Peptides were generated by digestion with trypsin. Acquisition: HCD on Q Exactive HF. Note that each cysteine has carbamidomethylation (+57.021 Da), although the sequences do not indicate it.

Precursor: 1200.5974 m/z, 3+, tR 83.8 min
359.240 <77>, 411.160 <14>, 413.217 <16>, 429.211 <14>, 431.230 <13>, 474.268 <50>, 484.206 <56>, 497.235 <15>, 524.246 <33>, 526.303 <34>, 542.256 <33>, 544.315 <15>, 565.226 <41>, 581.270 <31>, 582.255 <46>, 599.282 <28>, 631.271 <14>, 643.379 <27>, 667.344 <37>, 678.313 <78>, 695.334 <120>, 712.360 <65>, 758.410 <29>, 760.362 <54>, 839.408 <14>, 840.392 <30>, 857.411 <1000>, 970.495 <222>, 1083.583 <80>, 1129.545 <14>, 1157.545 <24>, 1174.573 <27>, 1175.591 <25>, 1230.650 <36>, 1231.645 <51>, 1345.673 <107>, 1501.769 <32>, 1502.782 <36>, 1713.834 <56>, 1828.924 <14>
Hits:
  EANNLGIPVFSIVDTNSDPDGVDFIIPGNDDAIR	very likely, 90%
Modifications: none; Molecular formula: C157H243N41O56; Precursor mass error: +7.7 ppm; Share of listed intensity explained: 88%; Neutral mass: 3598.770 Da
Annotation:
359.240: y3
411.160: b4-H2O
413.217: int. ANNL
429.211: y8(2+)
431.230: int. PVFS
474.268: y4
484.206: int. PDGVD
524.246: b5-H2O
542.256: b5
544.315: int. PVFSI
581.270: b6-H2O
582.255: b6-NH3
599.282: b6
631.271: int. PDGVDF
643.379: int. PVFSIV
695.334: b7-NH3
712.360: b7
760.362: y7
839.408: y8-H2O
840.392: y8-NH3
857.411: y8
970.495: y9
1083.583: y10
1230.650: y11
1231.645: y11+i
1345.673: y12
1501.769: y14
1502.782: y14+i
1713.834: y16